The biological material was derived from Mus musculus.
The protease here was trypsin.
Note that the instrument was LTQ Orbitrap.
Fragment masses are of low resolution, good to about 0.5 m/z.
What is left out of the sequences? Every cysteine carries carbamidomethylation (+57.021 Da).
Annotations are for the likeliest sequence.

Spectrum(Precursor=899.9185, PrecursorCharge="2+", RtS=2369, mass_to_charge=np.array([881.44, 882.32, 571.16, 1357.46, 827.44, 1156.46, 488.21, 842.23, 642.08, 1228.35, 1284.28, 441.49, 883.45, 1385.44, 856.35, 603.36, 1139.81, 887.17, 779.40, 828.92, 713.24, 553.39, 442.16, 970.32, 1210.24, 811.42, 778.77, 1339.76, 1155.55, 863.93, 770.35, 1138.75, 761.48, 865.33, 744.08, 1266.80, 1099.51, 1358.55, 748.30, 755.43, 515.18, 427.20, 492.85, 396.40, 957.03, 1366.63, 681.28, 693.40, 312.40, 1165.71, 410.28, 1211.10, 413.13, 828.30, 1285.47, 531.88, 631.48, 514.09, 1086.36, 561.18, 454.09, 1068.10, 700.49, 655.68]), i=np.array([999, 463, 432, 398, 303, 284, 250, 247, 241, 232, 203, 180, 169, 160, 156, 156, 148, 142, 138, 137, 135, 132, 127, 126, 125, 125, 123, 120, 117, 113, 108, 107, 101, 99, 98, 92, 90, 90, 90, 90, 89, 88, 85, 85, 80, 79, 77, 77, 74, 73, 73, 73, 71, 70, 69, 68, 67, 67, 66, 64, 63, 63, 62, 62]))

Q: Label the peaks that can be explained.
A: y3 (442.16) | y4 (571.16) | y5 (642.08) | y6 (713.24) | y7 (842.23) | y8 (970.32) | y9 (1099.51) | y10 (1156.46) | y11 (1284.28) | y12 (1385.44) | y12 2+ (693.40) | y14 2+ (779.40) | y15 2+ (828.92) | b6 (515.18) | b11 (1086.36) | b13 (1228.35) | b14 (1357.46) | y11 13C (1285.47) | b14 13C (1358.55)

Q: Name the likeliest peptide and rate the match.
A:
1) AAVATTQGEQEAAETCR[Label:13C(6)] - very high

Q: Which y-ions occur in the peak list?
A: y3, y4, y5, y6, y7, y8, y9, y10, y11, y12, y14 and y15.

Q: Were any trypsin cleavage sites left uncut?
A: No site was missed.

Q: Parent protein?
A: Nucleolar complex protein 2 homolog (Noc2l, Q9WV70), residues 180 to 196.

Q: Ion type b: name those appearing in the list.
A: b6, b11, b13 and b14.